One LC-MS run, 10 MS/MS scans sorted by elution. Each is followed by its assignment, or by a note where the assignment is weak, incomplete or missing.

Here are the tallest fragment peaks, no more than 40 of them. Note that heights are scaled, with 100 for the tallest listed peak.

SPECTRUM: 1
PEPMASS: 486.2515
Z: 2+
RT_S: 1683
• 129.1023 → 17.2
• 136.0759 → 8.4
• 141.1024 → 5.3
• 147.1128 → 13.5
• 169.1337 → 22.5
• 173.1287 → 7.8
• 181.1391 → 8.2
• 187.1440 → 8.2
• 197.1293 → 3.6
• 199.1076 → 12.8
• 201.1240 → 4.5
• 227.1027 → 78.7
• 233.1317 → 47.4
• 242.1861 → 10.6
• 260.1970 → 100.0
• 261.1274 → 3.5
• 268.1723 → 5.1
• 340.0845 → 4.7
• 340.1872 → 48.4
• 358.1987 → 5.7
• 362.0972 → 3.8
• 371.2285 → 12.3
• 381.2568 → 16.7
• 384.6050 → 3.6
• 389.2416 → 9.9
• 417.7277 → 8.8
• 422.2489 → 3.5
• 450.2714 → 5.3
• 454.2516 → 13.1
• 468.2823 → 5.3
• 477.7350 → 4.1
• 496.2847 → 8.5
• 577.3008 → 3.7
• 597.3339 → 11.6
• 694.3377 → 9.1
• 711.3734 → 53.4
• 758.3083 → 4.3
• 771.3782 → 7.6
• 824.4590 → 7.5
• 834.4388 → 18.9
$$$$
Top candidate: M[Oxidation]INTDLSR[Label:13C(6)]
Estimated confidence: 0.99
Formula: C32[13C]6H68N12O15S
Error: +3.6 ppm
Explained intensity: 29%
Bond coverage: 7 of 7
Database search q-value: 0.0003
Marked peaks: 181.1391 (y1) | 268.1723 (y2) | 381.2568 (y3) | 496.2847 (y4) | 597.3339 (y5) | 711.3734 (y6) | 824.4590 (y7) | 261.1274 (b2) | 197.1293 (b2-CH4SO) | 233.1317 (a2) | 454.2516 (precursor-CH4SO++) | 477.7350 (precursor-NH3++)

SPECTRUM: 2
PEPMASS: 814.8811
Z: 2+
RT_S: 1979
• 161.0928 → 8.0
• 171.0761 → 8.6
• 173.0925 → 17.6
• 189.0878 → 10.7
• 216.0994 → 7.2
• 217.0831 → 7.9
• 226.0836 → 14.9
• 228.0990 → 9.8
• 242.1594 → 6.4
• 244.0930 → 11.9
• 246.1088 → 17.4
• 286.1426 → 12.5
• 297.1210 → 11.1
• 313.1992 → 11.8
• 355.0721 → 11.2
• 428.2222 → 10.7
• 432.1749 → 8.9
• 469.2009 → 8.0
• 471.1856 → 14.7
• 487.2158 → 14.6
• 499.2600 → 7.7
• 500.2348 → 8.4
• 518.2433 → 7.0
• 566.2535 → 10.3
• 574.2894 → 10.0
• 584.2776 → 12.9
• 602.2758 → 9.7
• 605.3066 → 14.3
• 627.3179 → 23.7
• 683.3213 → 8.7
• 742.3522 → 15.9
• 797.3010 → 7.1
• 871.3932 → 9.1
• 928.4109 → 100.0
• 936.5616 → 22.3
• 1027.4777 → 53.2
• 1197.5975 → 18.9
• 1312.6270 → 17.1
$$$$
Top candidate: TSGADGLVGEDGAADASK[Label:13C(6)15N(2)]
Estimated confidence: 0.99
Formula: C58[13C]6H105N17[15N]2O30
Error: +3.7 ppm
Explained intensity: 72%
Bond coverage: 13 of 17
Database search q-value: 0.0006
Marked peaks: 242.1594 (y2) | 313.1992 (y3) | 428.2222 (y4) | 499.2600 (y5) | 627.3179 (y7) | 742.3522 (y8) | 871.3932 (y9) | 928.4109 (y10) | 1027.4777 (y11) | 1197.5975 (y13) | 1312.6270 (y14) | 189.0878 (b2) | 246.1088 (b3) | 432.1749 (b5) | 602.2758 (b7) | 683.3213 (y15-H2O++) | 171.0761 (b2-H2O) | 228.0990 (b3-H2O) | 471.1856 (b6-H2O) | 584.2776 (b7-H2O) | 161.0928 (a2) | 216.0994 (SGA internal) | 244.0930 (GAD internal) | 286.1426 (DGL internal)

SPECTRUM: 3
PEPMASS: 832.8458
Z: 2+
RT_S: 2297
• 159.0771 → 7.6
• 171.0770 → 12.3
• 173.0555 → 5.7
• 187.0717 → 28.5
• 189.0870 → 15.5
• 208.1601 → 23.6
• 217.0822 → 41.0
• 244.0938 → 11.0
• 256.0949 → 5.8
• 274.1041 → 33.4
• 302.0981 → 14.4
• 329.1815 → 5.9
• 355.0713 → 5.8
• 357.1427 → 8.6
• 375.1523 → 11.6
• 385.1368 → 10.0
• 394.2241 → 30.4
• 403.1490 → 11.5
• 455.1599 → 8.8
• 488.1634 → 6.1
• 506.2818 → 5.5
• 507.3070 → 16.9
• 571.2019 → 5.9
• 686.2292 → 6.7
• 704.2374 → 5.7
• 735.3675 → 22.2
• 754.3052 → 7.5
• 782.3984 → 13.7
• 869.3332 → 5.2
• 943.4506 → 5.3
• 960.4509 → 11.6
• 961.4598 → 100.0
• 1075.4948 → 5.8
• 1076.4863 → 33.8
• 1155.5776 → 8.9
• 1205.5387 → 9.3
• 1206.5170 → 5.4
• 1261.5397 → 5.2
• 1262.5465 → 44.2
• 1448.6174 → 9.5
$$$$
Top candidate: TDGEGEDPEC[+125.0477]LGEGK[+4.0251]
Estimated confidence: 0.90
Marked peaks: 208.1601 (y2) | 394.2241 (y4) | 507.3070 (y5) | 735.3675 (y6) | 961.4598 (y8) | 1076.4863 (y9) | 1205.5387 (y10) | 1262.5465 (y11) | 1448.6174 (y13) | 217.0822 (b2) | 274.1041 (b3) | 403.1490 (b4) | 704.2374 (b7) | 943.4506 (y8-H2O) | 256.0949 (b3-H2O) | 385.1368 (b4-H2O) | 571.2019 (b6-H2O) | 686.2292 (b7-H2O) | 189.0870 (a2) | 375.1523 (a4) | 159.0771 (GE-CO internal) | 173.0555 (DG internal) | 187.0717 (GE internal) | 244.0938 (GEG internal) | 302.0981 (DGE internal) | 455.1599 (PEC[+125.0477] internal) | 754.3052 (PEC[+125.0477]LGE internal)

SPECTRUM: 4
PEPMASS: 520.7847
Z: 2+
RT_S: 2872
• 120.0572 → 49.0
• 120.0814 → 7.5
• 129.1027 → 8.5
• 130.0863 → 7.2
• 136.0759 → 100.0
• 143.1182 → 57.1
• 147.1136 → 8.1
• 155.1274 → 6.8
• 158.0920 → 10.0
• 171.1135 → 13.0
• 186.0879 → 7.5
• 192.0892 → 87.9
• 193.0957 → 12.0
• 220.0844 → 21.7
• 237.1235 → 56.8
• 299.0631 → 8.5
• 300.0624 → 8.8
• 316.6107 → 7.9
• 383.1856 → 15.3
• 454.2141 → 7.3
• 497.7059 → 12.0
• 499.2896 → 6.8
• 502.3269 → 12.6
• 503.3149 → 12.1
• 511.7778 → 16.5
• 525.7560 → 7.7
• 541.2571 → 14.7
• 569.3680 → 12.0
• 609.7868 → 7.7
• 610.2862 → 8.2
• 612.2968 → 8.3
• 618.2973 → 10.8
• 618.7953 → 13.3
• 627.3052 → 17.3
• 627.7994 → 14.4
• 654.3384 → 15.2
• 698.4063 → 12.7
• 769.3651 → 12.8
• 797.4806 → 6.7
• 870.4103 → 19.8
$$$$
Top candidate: QDVEALLSR[Label:13C(6)15N(4)]
Estimated confidence: 0.65
Marked peaks: 569.3680 (y5) | 698.4063 (y6) | 797.4806 (y7) | 511.7778 (precursor-H2O++)

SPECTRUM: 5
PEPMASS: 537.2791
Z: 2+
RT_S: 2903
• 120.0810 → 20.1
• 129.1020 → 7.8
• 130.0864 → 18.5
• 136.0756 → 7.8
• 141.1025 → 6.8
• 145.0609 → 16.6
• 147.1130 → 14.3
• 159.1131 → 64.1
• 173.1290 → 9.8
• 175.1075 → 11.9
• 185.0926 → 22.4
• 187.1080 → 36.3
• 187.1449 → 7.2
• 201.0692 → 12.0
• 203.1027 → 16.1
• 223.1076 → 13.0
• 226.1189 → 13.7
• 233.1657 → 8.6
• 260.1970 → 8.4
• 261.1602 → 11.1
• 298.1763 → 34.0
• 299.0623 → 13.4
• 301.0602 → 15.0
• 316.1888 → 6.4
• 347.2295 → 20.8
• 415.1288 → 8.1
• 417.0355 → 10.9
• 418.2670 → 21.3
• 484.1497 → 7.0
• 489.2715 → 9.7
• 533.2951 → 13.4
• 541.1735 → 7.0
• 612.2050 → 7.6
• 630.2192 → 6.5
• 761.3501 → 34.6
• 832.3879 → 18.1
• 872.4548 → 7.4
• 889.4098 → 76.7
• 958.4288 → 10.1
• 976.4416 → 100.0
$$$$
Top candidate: unassigned

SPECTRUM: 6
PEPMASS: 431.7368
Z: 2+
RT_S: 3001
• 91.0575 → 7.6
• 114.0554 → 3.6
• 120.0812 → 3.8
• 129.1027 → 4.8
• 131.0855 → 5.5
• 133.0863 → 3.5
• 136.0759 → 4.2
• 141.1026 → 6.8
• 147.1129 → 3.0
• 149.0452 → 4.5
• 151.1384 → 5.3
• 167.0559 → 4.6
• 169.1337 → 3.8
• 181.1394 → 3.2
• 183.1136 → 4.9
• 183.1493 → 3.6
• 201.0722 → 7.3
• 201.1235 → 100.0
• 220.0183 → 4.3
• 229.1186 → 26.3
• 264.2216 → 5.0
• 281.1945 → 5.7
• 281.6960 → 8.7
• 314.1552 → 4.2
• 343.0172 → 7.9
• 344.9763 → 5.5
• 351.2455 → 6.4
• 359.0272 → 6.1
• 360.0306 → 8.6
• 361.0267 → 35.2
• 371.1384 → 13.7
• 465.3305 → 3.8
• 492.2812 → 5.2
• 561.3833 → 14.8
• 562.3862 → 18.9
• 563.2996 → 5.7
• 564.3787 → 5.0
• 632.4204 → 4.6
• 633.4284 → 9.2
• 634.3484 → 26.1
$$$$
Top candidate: DLAAC[+125.0477]IK[+4.0251]
Estimated confidence: 0.40
Marked peaks: 151.1384 (y1) | 264.2216 (y2) | 492.2812 (y3) | 634.3484 (y5) | 229.1186 (b2) | 201.1235 (a2) | 371.1384 (AAC[+125.0477] internal)

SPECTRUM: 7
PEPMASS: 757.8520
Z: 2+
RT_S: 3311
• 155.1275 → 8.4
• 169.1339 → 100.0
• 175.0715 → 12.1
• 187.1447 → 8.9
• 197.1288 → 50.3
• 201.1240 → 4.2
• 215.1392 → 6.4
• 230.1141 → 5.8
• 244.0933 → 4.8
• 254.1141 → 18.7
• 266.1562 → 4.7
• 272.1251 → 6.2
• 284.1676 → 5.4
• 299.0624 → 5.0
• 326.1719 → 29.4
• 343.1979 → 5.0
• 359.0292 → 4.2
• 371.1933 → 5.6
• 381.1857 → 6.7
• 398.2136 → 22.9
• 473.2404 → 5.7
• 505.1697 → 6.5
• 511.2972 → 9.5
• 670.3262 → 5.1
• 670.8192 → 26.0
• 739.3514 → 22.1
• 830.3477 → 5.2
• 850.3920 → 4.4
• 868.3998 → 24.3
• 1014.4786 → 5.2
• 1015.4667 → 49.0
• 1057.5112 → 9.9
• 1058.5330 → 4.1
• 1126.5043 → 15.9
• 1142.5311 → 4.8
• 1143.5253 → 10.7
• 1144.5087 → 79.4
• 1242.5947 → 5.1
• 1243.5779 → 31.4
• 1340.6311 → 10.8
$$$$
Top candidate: SSPVEFEC[+125.0477]INEK[+8.0142]
Estimated confidence: 0.90
Marked peaks: 155.1275 (y1) | 284.1676 (y2) | 398.2136 (y3) | 511.2972 (y4) | 739.3514 (y5) | 868.3998 (y6) | 1015.4667 (y7) | 1144.5087 (y8) | 1243.5779 (y9) | 1340.6311 (y10) | 670.8192 (y10++) | 175.0715 (b2) | 272.1251 (b3) | 371.1933 (b4) | 266.1562 (y2-H2O) | 381.1857 (y3-NH3) | 850.3920 (y6-H2O) | 1126.5043 (y8-H2O) | 254.1141 (b3-H2O) | 343.1979 (a4) | 169.1339 (PV-CO internal) | 197.1288 (PV internal) | 244.0933 (NE internal) | 326.1719 (PVE internal) | 473.2404 (PVEF internal)

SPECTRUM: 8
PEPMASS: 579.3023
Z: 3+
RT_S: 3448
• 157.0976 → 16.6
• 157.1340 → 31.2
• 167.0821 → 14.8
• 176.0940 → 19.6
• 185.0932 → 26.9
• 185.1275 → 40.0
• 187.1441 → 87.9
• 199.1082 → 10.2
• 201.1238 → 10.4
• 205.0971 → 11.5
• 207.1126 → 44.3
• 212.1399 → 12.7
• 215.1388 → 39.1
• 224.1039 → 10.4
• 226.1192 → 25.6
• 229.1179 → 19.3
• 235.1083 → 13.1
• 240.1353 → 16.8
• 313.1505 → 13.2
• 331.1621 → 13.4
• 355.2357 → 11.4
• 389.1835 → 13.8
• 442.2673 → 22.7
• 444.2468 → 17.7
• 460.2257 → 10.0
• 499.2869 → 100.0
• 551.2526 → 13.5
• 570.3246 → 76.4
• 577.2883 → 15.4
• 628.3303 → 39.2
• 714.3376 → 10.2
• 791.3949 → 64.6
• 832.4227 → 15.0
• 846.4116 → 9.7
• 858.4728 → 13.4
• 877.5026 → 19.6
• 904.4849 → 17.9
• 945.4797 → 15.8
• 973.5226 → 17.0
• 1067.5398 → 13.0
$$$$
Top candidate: TTQIPQYLYEGGISR[Label:13C(6)15N(4)]
Estimated confidence: 0.99
Formula: C71[13C]6H120N16[15N]4O25
Error: +2.0 ppm
Explained intensity: 40%
Bond coverage: 9 of 14
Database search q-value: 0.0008
Marked peaks: 185.1275 (y1) | 442.2673 (y4) | 499.2869 (y5) | 628.3303 (y6) | 791.3949 (y7) | 904.4849 (y8) | 1067.5398 (y9) | 331.1621 (b3) | 444.2468 (b4) | 832.4227 (b7) | 185.0932 (b2-H2O) | 313.1505 (b3-H2O) | 389.1835 (PQY internal)

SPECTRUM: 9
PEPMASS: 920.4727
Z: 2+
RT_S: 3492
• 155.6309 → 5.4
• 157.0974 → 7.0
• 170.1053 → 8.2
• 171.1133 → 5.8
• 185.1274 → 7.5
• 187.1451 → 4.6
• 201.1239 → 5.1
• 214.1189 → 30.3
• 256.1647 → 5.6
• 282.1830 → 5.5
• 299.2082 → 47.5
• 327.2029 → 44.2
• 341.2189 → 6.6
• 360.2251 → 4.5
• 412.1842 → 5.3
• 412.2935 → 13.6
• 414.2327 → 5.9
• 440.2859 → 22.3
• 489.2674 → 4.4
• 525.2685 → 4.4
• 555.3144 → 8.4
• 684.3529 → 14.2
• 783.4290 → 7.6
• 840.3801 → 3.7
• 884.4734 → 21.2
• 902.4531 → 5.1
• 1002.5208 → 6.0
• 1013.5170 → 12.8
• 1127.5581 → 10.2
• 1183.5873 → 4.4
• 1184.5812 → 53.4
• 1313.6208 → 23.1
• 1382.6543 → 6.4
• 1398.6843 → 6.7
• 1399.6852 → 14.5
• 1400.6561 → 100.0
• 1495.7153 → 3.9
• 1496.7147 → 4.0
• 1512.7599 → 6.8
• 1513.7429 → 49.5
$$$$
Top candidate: GVGIISEGNETVEDIAAR[Label:13C(6)15N(4)]
Estimated confidence: 0.99
Formula: C70[13C]6H128N18[15N]4O30
Error: +3.2 ppm
Explained intensity: 82%
Bond coverage: 16 of 17
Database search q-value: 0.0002
Marked peaks: 185.1274 (y1) | 256.1647 (y2) | 555.3144 (y5) | 684.3529 (y6) | 783.4290 (y7) | 884.4734 (y8) | 1013.5170 (y9) | 1127.5581 (y10) | 1184.5812 (y11) | 1313.6208 (y12) | 157.0974 (b2) | 214.1189 (b3) | 327.2029 (b4) | 440.2859 (b5) | 1400.6561 (b14) | 1513.7429 (b15) | 1382.6543 (b14-H2O) | 1496.7147 (b15-NH3) | 299.2082 (a4) | 412.2935 (a5) | 171.1133 (GI internal) | 201.1239 (IS internal)

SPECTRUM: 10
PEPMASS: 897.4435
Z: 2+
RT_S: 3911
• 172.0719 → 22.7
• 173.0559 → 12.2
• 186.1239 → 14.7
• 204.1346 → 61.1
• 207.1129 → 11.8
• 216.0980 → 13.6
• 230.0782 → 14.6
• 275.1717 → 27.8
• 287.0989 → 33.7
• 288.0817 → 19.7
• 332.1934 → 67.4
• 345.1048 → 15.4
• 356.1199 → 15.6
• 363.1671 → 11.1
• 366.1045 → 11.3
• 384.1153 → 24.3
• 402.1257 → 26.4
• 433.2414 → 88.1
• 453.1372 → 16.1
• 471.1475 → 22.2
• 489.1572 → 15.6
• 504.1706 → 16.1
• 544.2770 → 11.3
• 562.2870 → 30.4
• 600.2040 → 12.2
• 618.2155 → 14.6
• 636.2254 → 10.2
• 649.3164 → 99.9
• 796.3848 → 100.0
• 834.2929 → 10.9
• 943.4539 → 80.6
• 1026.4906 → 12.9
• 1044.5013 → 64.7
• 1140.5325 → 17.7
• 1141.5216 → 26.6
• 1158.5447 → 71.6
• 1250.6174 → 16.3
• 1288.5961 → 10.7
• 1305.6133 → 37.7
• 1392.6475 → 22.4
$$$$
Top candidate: no confident match

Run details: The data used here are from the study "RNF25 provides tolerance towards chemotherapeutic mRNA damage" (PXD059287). The sample comes from Homo sapiens. The study asks how cells tolerate RNA damage caused by the chemotherapeutic nucleoside analogue azacytidine, and identifies RNF25 as a resistance factor and GCN1/GCN2 as mediators of the integrated stress response. Triple-SILAC-labelled HAP1 cells of different genotypes (control AAVS, RNF25, GCN1 or GCN2 knockout) were treated with cytidine or azacytidine for 4 hours. Labels were pooled, and ubiquitylome (diGly) and phosphoproteome enrichments were analysed. Sample details: strain: HAP1; material: cells; dose: 5 µM; time: 4 hours; extract: diGly (ubiquitin remnant) peptide enrichment. Proteins were cut into peptides with trypsin. Acquisition: HCD on Q Exactive Plus.